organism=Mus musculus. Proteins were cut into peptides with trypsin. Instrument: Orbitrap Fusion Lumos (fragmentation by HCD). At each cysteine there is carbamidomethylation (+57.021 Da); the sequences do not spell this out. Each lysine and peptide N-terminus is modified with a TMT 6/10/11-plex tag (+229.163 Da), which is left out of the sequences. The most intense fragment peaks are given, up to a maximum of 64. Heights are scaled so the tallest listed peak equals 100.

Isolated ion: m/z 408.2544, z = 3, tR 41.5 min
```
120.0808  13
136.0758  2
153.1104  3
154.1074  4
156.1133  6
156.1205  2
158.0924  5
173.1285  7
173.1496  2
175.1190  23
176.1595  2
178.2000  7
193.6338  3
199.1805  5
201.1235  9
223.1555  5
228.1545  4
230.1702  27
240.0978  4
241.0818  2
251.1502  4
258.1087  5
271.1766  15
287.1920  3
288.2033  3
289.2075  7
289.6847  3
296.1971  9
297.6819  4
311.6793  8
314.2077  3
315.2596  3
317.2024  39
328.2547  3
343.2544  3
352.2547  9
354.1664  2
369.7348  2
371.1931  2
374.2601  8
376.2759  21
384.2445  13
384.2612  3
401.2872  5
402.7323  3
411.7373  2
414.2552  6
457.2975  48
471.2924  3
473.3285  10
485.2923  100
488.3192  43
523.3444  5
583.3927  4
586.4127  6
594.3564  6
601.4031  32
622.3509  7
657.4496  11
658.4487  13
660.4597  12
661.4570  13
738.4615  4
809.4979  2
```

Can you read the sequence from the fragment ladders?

Given a precursor m/z of 408.2544 and a charge of 3+, the neutral mass equals 1221.741 Da.

y ladder, read from the C-terminal end, beginning with water plus a proton (19.018):
y1 175.1190: +156.1012 = R
y2 288.2033: +113.0843 = L/I
y3 401.2872: +113.0839 = L/I
y4 488.3192: +87.0320 = S
y5 601.4031: +113.0839 = L/I
y6 738.4615: +137.0584 = H
y7 809.4979: +71.0364 = A
MH+ exceeds the last y ion by 413.25, corresponding to possibly P + S, after taking off the terminal +229.16

b series, read from the N-terminus, starting from a proton (1.007):
b1 317.2024: +316.1951 = S with the terminal +229.16
b2 414.2552: +97.0528 = P
b3 485.2923: +71.0371 = A
b4 622.3509: +137.0586 = H

Peptide: SPAHLSLIR | calculated mass: 1221.740 Da. Caveat: nothing in these steps tells L from I.

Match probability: 99%
Peak annotations: 158.0924 = y1-NH3, 173.1285 = LS-CO internal, 175.1190 = y1, 201.1235 = LS internal, 223.1555 = HL-CO internal, 230.1702 = cleaved tag, 251.1502 = HL internal, 271.1766 = y2-NH3, 288.2033 = y2, 289.2075 = a1, 296.1971 = LSL-H2O internal, 311.6793 = b4++, 314.2077 = LSL internal, 317.2024 = b1, 369.7348 = y6++, 384.2612 = y3-NH3, 401.2872 = y3, 402.7323 = b6-H2O++, 411.7373 = b6++, 414.2552 = b2, 457.2975 = a3, 471.2924 = y4-NH3, 485.2923 = b3, 488.3192 = y4, 583.3927 = y5-H2O, 594.3564 = a4, 601.4031 = y5, 622.3509 = b4, 738.4615 = y6, 809.4979 = y7